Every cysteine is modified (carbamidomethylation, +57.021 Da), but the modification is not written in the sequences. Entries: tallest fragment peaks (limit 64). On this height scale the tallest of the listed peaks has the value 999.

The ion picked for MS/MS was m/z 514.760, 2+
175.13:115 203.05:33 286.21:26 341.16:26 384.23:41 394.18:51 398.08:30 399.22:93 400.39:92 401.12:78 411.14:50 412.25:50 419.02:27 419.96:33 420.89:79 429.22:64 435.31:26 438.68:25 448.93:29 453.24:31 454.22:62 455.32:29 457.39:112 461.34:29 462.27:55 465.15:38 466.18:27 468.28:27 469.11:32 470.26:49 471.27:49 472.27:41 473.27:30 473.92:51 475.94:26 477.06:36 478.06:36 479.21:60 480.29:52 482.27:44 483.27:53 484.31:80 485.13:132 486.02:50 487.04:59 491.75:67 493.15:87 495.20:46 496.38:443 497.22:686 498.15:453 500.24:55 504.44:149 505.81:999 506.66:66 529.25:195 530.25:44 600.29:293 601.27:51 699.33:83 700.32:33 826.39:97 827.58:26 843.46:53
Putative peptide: ANGSVAPQER - 99%
Modified residues: none
Elemental formula: C41H69N15O16
Theoretical neutral mass: 1027.5047 Da
Intensity explained: 36%
Bond coverage: 5 of 9
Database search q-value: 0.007
Species: Mus musculus
Neutral mass: 1027.505 Da
Fragment ions: 175.13 -> y1 | 529.25 -> y4 | 600.29 -> y5 | 699.33 -> y6 | 843.46 -> y8 | 429.22 -> b5 | 500.24 -> b6 | 286.21 -> y2-18 | 411.14 -> b5-18 | 482.27 -> b6-18 | 483.27 -> b6-17 | 826.39 -> y8-17 or a9 | 505.81 -> precursor-18(2+) | 530.25 -> y4 13C | 601.27 -> y5 13C | 700.32 -> y6 13C

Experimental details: Species sampled: Mus musculus. Recorded for this sample: strain: Neuro2a; material: cells; treatment: biotin; extract: streptavidin pull-down, SDS-PAGE gel slice, in-gel trypsin digest; method: nanoLC C18, LTQ-Orbitrap Velos Pro, data-dependent CID. Cleaved with trypsin. MS2 resolution: low (0.5 m/z tolerance).